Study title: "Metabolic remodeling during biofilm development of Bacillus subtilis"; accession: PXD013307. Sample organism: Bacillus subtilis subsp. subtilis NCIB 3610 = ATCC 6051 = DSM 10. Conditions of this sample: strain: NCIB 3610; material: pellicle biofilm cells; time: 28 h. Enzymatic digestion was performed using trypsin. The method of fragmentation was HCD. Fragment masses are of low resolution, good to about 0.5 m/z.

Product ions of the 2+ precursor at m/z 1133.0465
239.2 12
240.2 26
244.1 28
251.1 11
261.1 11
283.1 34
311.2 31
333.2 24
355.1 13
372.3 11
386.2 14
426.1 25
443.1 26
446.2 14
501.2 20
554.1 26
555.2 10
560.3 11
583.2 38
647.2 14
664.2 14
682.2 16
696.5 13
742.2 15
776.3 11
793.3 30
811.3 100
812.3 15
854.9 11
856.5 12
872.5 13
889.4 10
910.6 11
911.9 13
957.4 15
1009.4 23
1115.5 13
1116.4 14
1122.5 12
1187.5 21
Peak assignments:
mz,ion
333.2,y3
446.2,y4
583.2,y5
957.4,y8
1187.5,y10
856.5,y15^2
311.2,b2
426.1,b3
554.1,b4
682.2,b5
811.3,b6
910.6,b15^2
244.1,y2-H2O
664.2,b5-H2O
793.3,b6-H2O
283.1,a2
555.2,b4 13C
812.3,b6 13C
Best candidate: FYDQKEPAVDDFNLHIADK
Conf.: 0.99
Modifications: none; Chemical formula: C103H149N25O33; Mass error: +1.5 ppm